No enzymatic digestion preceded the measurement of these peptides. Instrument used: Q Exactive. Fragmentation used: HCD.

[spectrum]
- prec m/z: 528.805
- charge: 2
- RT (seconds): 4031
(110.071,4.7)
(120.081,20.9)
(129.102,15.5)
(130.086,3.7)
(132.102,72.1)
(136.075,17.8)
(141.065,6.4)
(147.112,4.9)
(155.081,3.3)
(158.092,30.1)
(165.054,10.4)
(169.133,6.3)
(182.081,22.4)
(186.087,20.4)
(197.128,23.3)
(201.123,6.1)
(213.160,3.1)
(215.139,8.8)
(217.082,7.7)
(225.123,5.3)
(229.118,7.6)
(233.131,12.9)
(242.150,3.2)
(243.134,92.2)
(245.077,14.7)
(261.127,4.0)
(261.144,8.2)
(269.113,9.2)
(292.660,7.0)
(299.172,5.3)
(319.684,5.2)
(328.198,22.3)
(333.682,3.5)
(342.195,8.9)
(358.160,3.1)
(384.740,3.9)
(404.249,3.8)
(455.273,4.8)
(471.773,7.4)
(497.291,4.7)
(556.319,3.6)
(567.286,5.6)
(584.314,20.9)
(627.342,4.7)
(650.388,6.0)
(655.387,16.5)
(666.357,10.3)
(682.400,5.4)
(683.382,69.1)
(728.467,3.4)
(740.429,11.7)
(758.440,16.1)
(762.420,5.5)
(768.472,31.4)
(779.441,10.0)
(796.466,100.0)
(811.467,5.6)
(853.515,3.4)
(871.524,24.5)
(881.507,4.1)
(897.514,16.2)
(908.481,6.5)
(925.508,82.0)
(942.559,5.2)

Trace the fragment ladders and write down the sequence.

The precursor has m/z 528.805 and charge 2+, which gives a neutral mass of 1055.595 Da.

Start at 19.018 (water plus a proton) and follow the y series from the C-terminus:
y1 132.102: +113.084 = L/I
y2 261.144: +129.042 = E
y(n) 758.440: +497.296 = unidentified residues
y(n) 871.524: +113.084 = L/I
y(n) 942.559: +71.035 = A
Intact peptide (MH+) less the final y ion: 114.04 = N

b ladder from the N-terminus, baseline proton = 1.007:
b2 186.087: +185.080 = a gap consistent with A + N, or G + Q
b3 299.172: +113.085 = L/I
b4 455.273: +156.101 = R
b5 584.314: +129.041 = E
b6 683.382: +99.068 = V
b7 796.466: +113.084 = L/I
b8 925.508: +129.042 = E
Difference between MH+ less water and the last b ion: 113.08 = L/I

The peptide NAIREVLEL is the match, with a theoretical mass of 1055.598 Da. The masses do not tell L from I, so that choice is not read from the ladders.

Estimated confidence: high, 99%
Fragment annotation: y1 = 132.102, y2 = 261.144, y6 = 758.440, y7 = 871.524, y8 = 942.559, b2 = 186.087, b3 = 299.172, b4 = 455.273, b5 = 584.314, b5^2+ = 292.660, b6 = 683.382, b6^2+ = 342.195, b7 = 796.466, b8 = 925.508, y2-H2O = 243.134, y6-H2O = 740.429, y7-H2O = 853.515, b5-NH3 = 567.286, b6-NH3 = 666.357, b6-NH3^2+ = 333.682, b7-NH3 = 779.441, b8-NH3 = 908.481, a2 = 158.092, a5 = 556.319, a6 = 655.387, a7 = 768.472, a8 = 897.514, internal-EV-CO = 201.123, internal-VL = 213.160, internal-EV = 229.118